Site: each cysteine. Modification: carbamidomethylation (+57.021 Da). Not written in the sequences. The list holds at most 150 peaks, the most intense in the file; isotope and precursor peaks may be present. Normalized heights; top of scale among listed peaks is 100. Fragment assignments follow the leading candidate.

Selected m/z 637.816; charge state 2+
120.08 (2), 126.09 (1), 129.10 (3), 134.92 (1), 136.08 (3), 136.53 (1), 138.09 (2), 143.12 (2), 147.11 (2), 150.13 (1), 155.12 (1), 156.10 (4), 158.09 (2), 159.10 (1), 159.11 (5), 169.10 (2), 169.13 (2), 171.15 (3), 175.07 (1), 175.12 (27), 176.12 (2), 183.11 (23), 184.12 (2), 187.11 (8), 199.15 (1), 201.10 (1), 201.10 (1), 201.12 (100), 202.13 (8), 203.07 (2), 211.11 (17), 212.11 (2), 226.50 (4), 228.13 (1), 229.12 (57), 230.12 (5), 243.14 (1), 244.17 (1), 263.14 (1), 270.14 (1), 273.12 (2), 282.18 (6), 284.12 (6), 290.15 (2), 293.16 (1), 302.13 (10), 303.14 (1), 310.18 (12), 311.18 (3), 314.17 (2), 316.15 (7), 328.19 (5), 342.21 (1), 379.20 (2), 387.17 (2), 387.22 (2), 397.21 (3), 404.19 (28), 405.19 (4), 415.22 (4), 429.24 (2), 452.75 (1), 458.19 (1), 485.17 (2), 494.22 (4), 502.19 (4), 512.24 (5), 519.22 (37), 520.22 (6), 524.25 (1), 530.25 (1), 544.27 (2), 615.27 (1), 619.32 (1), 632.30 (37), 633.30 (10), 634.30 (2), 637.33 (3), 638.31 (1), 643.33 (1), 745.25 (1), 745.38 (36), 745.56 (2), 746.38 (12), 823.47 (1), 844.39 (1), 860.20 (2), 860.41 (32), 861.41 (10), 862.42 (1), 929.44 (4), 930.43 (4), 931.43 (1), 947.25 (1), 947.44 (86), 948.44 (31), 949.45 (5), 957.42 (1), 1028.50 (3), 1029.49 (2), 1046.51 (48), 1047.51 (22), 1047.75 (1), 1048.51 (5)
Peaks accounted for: y1-NH3 158.09, internal VS-CO 159.11, internal VS-H2O 169.10, internal VV-CO 171.15, internal SD-CO 175.07, y1 175.12, y1 13C 176.12, internal VS 187.11, internal VV 199.15, a2 201.12, a2 13C 202.13, internal SD 203.07, b2-H2O 211.11, b2-H2O 13C 212.11, b2 229.12, b2 13C 230.12, y2-NH3 273.12, internal VSD-H2O 284.12, y2 290.15, internal VSD 302.13, internal VSD 13C 303.14, b3-H2O 310.18, b3-H2O 13C 311.18, internal SDL 316.15, b3 328.19, y3-NH3 387.17, a4 387.22, b4-H2O 397.21, y3 404.19, y3 13C 405.19, b4 415.22, internal SDLI 429.24, y4-NH3 502.19, b5-H2O 512.24, y4 519.22, y4 13C 520.22, b5 530.25, y5-NH3 615.27, y5 632.30, y5 13C 633.30, y5 13C2 634.30, b6 643.33, y6 745.38, y6 13C 746.38, y7 860.41, y7 13C 861.41, y7 13C2 862.42, y8-H2O 929.44, y8 947.44, y8 13C 948.44, y8 13C2 949.45, y9-H2O 1028.50, y9-H2O 13C 1029.49, y9 1046.51, y9 13C 1047.51, y9 13C2 1048.51
Interpretation: EVVSDLIDNDR
ID confidence: 0.99
Modifications: none | Calculated monoisotopic mass: 1273.6150 Da | Intensity explained: 87% | Bonds covered: 9 of 10 | Neutral mass: 1273.617 Da

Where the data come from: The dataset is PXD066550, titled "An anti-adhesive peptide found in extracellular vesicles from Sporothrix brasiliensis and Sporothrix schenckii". Species: Sporothrix sp. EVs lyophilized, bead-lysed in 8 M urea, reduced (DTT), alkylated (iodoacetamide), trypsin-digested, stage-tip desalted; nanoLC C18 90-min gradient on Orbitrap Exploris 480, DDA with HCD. The enzyme used for digestion was trypsin. Fragmentation was carried out by HCD, with Orbitrap Exploris 480 as the instrument.